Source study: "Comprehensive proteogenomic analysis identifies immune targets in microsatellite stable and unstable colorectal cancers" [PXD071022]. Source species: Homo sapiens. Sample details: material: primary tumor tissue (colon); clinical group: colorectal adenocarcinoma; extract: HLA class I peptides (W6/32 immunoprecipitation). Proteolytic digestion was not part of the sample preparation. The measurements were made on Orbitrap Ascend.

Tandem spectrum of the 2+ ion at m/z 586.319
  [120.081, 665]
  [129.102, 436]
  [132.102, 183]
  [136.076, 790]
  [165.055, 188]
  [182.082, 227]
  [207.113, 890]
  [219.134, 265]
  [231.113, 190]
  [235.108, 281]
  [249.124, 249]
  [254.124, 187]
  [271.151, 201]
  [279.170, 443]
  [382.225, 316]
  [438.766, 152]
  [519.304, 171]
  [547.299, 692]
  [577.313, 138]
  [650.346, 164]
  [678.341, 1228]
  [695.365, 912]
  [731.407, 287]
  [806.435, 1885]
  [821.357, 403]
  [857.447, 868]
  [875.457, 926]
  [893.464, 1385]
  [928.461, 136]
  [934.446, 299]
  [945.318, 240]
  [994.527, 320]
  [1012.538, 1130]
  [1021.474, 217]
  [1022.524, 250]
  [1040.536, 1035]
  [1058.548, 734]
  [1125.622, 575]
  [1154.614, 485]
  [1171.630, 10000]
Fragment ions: {"y1": 132.102, "y2": 279.170, "b2": 271.151, "b4": 547.299, "b5": 678.341, "b6": 806.435, "b7": 893.464, "b8": 1040.536, "b2-NH3": 254.124, "b7-H2O": 875.457, "b8-H2O": 1022.524, "a4": 519.304, "a5": 650.346, "a8": 1012.538, "parent-H2O²⁺": 577.313, "parent": 1171.630, "immonium F": 120.081, "immonium Y": 136.076}
Peptide candidates:
1. NRYIMKSFL 99%
Modified residues: none
Calculated monoisotopic mass: 1170.6219 Da
Bond coverage: 6 of 8
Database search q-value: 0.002
Organism: Homo sapiens
Precursor neutral mass: 1170.623 Da
Order not fixed by the main ion series: N1-R2, Y3-I4